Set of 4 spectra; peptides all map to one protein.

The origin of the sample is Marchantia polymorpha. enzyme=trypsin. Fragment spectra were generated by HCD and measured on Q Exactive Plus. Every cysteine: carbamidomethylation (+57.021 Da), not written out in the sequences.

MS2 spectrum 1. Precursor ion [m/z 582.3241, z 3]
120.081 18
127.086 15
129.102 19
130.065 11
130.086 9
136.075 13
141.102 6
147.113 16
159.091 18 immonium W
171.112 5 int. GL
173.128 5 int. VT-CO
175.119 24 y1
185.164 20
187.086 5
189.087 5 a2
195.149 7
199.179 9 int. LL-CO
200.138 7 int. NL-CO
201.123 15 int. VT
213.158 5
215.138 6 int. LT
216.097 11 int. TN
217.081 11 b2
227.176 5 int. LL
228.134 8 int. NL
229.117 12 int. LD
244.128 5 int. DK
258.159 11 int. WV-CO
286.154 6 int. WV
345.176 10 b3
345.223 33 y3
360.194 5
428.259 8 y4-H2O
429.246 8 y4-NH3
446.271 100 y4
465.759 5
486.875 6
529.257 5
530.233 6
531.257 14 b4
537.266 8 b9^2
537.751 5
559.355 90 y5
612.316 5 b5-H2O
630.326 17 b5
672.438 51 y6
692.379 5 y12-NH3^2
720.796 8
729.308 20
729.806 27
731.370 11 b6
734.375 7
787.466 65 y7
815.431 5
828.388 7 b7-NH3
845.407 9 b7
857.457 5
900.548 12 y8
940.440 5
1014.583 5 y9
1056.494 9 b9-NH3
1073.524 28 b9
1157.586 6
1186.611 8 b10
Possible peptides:
1. TDKWVTNLDLLTGLR 99%

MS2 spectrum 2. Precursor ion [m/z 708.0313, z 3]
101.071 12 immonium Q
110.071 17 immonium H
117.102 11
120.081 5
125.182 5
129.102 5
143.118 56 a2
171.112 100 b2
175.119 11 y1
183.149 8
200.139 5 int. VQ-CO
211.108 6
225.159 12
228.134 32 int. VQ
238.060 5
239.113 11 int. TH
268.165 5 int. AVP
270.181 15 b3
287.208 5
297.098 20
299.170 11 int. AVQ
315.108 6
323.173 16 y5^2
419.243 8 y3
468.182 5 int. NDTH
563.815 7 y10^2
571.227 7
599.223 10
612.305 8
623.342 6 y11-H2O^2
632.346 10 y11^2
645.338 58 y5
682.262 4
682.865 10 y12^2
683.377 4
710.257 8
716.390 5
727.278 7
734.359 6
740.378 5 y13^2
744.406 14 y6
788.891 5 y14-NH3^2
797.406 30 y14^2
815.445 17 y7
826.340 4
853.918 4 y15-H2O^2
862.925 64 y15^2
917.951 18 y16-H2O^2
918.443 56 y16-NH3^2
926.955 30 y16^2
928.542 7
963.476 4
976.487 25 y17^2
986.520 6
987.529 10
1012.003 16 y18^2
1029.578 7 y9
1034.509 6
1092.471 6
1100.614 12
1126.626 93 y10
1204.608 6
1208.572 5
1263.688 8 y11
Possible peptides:
1. VAVQMNDTHPTLAVPELMR 99%

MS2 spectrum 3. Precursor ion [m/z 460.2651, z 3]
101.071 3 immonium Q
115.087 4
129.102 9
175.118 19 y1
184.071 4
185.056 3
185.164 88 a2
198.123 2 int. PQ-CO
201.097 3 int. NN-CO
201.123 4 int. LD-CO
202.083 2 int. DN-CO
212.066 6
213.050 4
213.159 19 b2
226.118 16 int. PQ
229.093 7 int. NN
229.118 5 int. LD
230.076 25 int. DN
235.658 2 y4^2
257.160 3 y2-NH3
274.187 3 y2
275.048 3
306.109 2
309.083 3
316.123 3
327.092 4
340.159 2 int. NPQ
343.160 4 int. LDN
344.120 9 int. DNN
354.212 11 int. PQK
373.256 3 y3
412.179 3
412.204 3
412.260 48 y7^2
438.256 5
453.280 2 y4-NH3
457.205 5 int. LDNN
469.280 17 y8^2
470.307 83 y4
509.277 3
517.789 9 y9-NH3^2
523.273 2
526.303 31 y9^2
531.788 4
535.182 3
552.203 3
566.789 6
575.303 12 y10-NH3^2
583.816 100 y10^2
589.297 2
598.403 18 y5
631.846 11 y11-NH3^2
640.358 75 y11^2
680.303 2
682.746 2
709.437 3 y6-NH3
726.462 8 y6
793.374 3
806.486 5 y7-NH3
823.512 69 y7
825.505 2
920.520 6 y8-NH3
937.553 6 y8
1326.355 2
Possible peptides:
1. VLDNNPQKPVVR 99%

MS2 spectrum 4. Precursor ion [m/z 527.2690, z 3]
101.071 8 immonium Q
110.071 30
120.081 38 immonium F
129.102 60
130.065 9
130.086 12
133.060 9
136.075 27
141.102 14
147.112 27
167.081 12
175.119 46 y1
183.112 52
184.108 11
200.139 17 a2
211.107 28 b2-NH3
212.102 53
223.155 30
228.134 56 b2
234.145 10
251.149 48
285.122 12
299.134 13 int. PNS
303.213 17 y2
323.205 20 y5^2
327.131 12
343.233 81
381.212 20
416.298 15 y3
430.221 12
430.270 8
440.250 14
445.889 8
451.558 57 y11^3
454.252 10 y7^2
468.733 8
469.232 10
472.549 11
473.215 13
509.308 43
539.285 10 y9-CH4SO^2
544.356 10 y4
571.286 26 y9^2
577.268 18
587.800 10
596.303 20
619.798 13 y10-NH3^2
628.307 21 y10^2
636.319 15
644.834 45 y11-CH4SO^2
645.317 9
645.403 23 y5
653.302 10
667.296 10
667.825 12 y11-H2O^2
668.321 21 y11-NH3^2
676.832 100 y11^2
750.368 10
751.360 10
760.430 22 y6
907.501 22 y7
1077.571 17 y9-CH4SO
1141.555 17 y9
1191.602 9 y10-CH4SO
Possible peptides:
1. INPNSM[Oxidation]FDTQIKR 99%

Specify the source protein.
Alpha-1,4 glucan phosphorylase (AXG93_1335s1250, A0A176W7D3).

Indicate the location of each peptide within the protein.
VAVQMNDTHPTLAVPELMR (343-361), VLDNNPQKPVVR (440-451), TDKWVTNLDLLTGLR (520-534), INPNSMFDTQIKR (569-581).

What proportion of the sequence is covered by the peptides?
Coverage: 59 of 849 residues, 7%.